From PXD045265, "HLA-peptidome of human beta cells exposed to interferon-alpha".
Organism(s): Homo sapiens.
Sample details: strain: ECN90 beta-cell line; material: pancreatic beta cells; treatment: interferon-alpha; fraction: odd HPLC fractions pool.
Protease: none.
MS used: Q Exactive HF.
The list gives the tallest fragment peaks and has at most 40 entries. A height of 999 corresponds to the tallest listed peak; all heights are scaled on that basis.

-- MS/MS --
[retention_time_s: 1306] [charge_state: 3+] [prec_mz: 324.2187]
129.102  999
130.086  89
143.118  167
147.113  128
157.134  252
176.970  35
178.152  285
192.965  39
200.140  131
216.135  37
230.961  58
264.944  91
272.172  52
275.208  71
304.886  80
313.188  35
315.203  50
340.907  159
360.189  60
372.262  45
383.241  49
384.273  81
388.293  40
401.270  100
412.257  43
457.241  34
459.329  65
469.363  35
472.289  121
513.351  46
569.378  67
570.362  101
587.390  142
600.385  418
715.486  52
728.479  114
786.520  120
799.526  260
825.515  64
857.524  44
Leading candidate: AIAKQALKK
Confidence: 0.99
Mass error: +0.8 ppm
Matched intensity: 43%
Bond coverage: 7 of 8
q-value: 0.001
From protein: N-lysine methyltransferase KMT5A (KMT5A, Q9NQR1)
Organism: Homo sapiens
Neutral mass: 969.634 Da
Fragment annotation:
129.102 → y1-H2O
157.134 → a2
587.390 → y5
147.113 → y1
786.520 → y7
570.362 → y5-NH3
130.086 → y1-NH3
275.208 → y2
459.329 → y4
715.486 → y6
388.293 → y3
313.188 → int QAL